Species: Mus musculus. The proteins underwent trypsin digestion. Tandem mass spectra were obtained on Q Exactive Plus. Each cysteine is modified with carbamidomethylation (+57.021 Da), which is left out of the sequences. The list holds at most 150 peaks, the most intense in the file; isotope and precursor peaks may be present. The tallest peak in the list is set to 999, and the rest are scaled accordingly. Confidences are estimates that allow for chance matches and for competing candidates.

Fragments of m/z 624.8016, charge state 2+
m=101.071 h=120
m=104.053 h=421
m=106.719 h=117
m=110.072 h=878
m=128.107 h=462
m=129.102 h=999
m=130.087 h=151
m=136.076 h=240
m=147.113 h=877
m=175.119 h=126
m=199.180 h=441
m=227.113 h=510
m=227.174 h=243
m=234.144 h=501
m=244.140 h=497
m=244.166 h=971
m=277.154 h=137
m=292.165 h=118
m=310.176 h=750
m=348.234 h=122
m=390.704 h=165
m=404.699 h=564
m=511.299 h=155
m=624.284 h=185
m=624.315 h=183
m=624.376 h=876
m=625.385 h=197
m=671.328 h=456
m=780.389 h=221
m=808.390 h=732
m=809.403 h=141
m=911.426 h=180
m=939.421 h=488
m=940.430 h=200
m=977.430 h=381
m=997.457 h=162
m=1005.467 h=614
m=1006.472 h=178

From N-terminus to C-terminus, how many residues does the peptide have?
Its length is 10 residues.

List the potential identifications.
{"SRPGLCHMYK": "99%"}

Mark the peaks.
mz,ion
147.11,y1
310.18,y2
1005.47,y8
244.14,b2
511.30,b5
671.33,b6
808.39,b7
404.70,b7²⁺
939.42,b8
129.10,y1-H2O
130.09,y1-NH3
292.17,y2-H2O
227.11,b2-NH3
780.39,a7
104.05,imm M
110.07,imm H
136.08,imm Y
940.43,b8 13C
1006.47,y8 13C

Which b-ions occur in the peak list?
b2, b5, b6, b7 and b8.

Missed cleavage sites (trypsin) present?
No, none.

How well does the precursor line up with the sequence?
The m/z calculates to 624.8024, so the error is -1.3 ppm.

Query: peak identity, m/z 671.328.
Ion b6 is the peak at m/z 671.328: the first 6 residues (SRPGLC), charge 1+.